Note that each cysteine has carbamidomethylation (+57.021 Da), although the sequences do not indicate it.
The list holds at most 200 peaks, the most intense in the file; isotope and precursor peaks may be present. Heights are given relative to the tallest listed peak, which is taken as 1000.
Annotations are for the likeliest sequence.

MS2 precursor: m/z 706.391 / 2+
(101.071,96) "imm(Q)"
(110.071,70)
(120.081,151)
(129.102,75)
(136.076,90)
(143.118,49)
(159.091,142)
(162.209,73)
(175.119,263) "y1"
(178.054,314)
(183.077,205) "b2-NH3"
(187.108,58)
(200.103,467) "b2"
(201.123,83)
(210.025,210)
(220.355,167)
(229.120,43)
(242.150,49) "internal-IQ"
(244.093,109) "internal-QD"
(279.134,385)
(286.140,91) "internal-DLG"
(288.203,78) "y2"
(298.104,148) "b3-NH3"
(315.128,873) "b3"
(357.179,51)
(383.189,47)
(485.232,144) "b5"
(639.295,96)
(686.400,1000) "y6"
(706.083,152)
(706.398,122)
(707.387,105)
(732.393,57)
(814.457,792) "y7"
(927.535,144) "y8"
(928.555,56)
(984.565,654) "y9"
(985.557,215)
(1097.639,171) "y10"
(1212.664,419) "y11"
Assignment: AQDLGIQPMAVIR
Assignment confidence: confident
Modified residues: none; Matched intensity: 67%; Backbone bonds with an ion: 8 of 12; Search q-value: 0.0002

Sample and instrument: Cleaved with trypsin. Spectra from Orbitrap Fusion. Peaks come from MaxQuant's processed lists, in which most multiply charged fragments are given as 1+.